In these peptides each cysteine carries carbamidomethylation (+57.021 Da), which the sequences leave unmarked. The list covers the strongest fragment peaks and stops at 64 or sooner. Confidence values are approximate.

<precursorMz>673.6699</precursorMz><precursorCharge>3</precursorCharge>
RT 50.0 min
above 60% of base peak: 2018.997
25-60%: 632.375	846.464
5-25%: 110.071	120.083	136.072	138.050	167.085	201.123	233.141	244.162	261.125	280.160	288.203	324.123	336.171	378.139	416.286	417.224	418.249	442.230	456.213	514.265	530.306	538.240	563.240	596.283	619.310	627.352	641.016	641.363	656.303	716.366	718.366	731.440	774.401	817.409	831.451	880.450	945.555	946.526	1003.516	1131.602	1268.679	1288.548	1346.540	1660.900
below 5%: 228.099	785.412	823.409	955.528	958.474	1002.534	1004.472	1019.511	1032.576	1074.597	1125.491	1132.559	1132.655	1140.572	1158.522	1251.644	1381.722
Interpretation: YPLS[Phospho]PLHGEVDVSEIRK
How sure: very high
Not ruled out: n/a
Elemental formula: C87H140N23O30P; Explained intensity: 52%; Backbone bonds with an ion: 10 of 16; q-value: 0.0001; Residues the ladder does not order: Y1-P2, S4-P5, S13-K17
Matched peaks:
110.071: Imm-H
261.125: b2
632.375: y5
641.016: parent-98(3+)
731.440: y6
774.401: y14-98(2+)
823.409: y14(2+)
846.464: y7
945.555: y8
1074.597: y9
1131.602: y10
1251.644: y11-17
1268.679: y11
1288.548: b11
1381.722: y12
1660.900: y15-98
2018.997: parent

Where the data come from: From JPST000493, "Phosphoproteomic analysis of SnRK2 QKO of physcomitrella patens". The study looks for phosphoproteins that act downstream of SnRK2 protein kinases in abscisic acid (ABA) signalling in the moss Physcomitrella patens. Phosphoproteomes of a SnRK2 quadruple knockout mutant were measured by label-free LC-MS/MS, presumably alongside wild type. Sample conditions: organism: Physcomitrella patens. Peptides were generated by digestion with trypsin. Acquired on TripleTOF 5600.